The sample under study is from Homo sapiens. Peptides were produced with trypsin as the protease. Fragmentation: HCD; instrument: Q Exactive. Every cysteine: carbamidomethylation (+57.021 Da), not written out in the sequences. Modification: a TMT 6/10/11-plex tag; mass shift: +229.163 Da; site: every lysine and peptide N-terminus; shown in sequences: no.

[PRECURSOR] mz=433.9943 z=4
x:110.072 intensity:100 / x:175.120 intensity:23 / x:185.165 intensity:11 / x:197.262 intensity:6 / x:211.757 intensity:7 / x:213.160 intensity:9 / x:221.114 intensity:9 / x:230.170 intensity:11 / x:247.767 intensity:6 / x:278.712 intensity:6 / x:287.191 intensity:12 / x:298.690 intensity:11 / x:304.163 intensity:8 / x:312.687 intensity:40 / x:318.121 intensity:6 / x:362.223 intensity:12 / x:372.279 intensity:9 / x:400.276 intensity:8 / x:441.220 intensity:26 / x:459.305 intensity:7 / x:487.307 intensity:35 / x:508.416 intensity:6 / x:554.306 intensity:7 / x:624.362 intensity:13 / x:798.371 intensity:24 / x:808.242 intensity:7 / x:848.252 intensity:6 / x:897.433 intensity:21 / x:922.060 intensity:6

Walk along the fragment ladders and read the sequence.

Converting the precursor at m/z 433.9943 (4+) to neutral mass gives 1731.948 Da.

y series, reading in from the C-terminus, initial value water plus a proton (19.018):
y1 175.120: +156.102 = R
y2 304.163: +129.043 = E
y3 441.220: +137.057 = H
y4 554.306: +113.086 = L/I
y6 798.371: +244.065 = a gap that may be D + E (this step gives no order)
y7 897.433: +99.062 = V
Intact peptide (MH+) less the final y ion: 835.52 = an unassigned stretch

b ladder as read from the N-terminus, with a proton (1.007) as the base:
b1 287.191: +286.184 = G with the terminal +229.16
b2 400.276: +113.085 = L/I
b3 487.307: +87.031 = S
b4 624.362: +137.055 = H

The complement of y 897.433 lies 212.17 from b 624.362: a gap that may be L/I + V (this step gives no order)

Partial sequence: GLSH[212.17]V[244.065]LHER. L is written for L/I.

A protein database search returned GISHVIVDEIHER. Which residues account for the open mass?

The gap of 212.17 is VI, calculated 212.152.
The gap of 244.065 is DE, calculated 244.070.
The peptide's calculated mass is 1731.947 Da.

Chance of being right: 0.99
Ions assigned:
y1 +R: 175.120
y2 +E: 304.163
y3 +H: 441.220
y3^2: 221.114
y4 +I: 554.306
y6 +DE: 798.371
y7 +V: 897.433
b1 +G: 287.191
b2 +I: 400.276
b3 +S: 487.307
b4 +H: 624.362
b4^2: 312.687
b5^2 +V: 362.223
a2: 372.279
a3: 459.305
int. VI-28: 185.165
int. VI: 213.160
immonium H: 110.072
intact tag: 230.170